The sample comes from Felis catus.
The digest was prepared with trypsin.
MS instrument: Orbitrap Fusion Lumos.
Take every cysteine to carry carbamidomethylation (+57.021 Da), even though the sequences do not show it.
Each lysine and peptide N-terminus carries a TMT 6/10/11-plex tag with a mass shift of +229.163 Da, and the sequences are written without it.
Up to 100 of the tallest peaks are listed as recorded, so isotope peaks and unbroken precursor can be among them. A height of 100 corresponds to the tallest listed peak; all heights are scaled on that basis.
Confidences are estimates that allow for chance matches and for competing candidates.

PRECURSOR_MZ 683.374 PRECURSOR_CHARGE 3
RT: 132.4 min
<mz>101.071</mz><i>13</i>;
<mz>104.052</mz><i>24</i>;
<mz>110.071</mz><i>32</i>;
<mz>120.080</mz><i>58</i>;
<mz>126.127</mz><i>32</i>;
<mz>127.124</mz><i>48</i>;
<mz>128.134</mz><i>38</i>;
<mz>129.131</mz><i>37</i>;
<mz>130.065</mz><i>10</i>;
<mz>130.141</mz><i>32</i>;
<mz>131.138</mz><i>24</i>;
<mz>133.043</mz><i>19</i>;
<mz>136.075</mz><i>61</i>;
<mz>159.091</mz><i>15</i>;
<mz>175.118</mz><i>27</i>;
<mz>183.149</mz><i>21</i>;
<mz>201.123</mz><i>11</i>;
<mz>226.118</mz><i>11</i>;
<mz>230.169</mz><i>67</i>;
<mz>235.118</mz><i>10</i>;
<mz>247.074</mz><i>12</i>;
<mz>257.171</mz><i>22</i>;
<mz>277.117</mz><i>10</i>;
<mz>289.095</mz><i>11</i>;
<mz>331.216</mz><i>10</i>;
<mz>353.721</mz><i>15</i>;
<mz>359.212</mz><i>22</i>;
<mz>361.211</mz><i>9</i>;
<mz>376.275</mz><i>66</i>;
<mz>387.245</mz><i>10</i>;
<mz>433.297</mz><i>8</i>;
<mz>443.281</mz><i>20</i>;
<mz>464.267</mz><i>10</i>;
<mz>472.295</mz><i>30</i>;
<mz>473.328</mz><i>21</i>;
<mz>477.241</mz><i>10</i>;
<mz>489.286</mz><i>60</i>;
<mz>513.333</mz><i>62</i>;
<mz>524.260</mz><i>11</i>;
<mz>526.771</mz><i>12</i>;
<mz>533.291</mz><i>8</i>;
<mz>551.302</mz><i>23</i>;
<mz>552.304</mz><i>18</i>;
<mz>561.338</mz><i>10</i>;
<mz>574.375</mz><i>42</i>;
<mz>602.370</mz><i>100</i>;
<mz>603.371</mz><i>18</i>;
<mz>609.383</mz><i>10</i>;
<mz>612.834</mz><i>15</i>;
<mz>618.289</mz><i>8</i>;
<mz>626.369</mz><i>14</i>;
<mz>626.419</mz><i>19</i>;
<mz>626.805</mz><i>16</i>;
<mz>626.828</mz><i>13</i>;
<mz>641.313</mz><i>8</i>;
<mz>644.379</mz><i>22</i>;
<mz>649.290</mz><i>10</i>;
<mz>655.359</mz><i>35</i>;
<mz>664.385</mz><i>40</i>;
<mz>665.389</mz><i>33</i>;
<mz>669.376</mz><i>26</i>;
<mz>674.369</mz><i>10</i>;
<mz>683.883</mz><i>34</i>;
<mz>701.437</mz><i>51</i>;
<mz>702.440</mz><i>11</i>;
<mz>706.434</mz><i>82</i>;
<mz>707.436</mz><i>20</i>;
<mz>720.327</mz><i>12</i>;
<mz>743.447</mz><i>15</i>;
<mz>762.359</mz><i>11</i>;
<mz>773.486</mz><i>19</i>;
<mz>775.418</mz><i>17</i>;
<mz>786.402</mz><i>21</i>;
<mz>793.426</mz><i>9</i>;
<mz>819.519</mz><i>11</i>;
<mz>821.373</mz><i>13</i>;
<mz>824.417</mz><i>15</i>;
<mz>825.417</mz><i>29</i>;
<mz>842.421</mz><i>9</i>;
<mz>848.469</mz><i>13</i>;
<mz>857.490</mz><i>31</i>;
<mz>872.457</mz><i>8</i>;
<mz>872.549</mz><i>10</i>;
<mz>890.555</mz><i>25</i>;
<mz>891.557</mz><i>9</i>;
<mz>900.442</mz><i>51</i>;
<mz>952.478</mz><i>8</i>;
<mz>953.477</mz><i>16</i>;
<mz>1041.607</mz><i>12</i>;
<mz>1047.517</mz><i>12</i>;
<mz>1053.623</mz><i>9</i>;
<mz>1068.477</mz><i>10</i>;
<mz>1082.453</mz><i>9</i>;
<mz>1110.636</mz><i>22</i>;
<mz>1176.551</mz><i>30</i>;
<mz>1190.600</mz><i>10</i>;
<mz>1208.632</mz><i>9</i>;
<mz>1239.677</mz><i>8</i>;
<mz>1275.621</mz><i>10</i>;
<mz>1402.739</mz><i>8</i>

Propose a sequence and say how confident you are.
VNPDMNFEVFIHK
P(correct): 0.99

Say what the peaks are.
104.052 [M immonium]; 110.071 [H immonium]; 120.080 [F immonium]; 126.127 [reporter]; 127.124 [reporter]; 128.134 [reporter]; 129.131 [reporter]; 130.141 [reporter]; 131.138 [reporter]; 230.169 [intact tag]; 257.171 [y2(2+)]; 376.275 [y1]; 387.245 [y4(2+)]; 443.281 [b2]; 513.333 [y2]; 626.419 [y3]; 655.359 [b4]; 773.486 [y4]; 786.402 [b5]; 872.549 [y5]; 900.442 [b6]; 1047.517 [b7]; 1176.551 [b8]; 1275.621 [b9]

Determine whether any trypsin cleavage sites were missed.
Count: 0.

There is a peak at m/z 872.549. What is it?
Identity of m/z 872.549: y5 - the last 5 residues (VFIHK), charge 1+.

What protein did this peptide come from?
Ras-related GTP-binding protein (RRAGC, A0ABI8A572), residues 167 to 179.